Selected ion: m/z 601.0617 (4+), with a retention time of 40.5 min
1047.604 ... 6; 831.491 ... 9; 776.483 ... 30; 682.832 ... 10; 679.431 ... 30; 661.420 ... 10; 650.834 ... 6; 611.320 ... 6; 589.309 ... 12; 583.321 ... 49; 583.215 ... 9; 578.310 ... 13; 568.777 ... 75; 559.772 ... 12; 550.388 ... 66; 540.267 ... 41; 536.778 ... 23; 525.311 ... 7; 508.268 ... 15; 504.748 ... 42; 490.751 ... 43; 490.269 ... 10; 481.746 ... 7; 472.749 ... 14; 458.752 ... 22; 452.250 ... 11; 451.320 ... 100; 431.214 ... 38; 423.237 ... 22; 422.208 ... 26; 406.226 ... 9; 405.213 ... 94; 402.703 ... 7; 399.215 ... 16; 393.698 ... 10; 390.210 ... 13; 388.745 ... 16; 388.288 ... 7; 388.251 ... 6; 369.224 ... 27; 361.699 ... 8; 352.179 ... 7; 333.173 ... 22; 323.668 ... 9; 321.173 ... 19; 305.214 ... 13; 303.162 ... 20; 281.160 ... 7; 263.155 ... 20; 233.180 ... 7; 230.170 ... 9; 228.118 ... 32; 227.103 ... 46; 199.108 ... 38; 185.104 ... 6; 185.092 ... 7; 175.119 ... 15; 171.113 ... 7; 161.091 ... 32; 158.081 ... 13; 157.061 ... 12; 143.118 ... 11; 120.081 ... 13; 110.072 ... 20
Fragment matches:
y(1)	451.320
b(9)^2	568.777
y(2)	550.388
PE internal	227.103
b(7)^2	504.748
b(8)^2	540.267
PE-CO internal	199.108
b(6)^2	431.214
y(4)	776.483
y(3)	679.431
b(6)-H2O^2	422.208
imm(H)	110.072
y(4)^2	388.745
imm(F)	120.081
whole tag	305.214
b(2)	589.309
b(9)-H2O^2	559.772
GI-CO internal	143.118
b(1)	452.250
b(5)-H2O^2	393.698
y(3)-H2O	661.420
b(11)^2	682.832
b(3)^2	323.668
b(5)^2	402.703
b(4)^2	352.179
SP internal	185.092
GI internal	171.113
b(2)-CH4SO	525.311
Top hit: [+304.2071]-M[+15.9949]HGGTGFAGIDSSSPEVK[+304.2071]
Posterior probability: 0.99
Elemental formula: C91[13C]14H167N23[15N]4O34S
Calculated monoisotopic mass: 2400.2241 Da
Backbone bonds with an ion: 14 of 17
Termini: one end was not made by the enzyme
Order taken from the database: I10-D11

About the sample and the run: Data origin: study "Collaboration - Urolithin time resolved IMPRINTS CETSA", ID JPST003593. organism=Homo sapiens. Time-resolved IMPRINTS-CETSA was used to profile changes in protein thermal stability and abundance in HEK293 cells treated with urolithin. Cells from three biological replicates treated with DMSO or urolithin for 30 min, 2 h, 6 h and 12 h were heated and multiplexed with TMT16 labels, and each multiplex was fractionated before LC-MS. Experimental condition: strain: HEK293; material: cells; fraction: 8. Enzyme: trypsin. The instrument in this experiment was Q Exactive; ions were fragmented by HCD.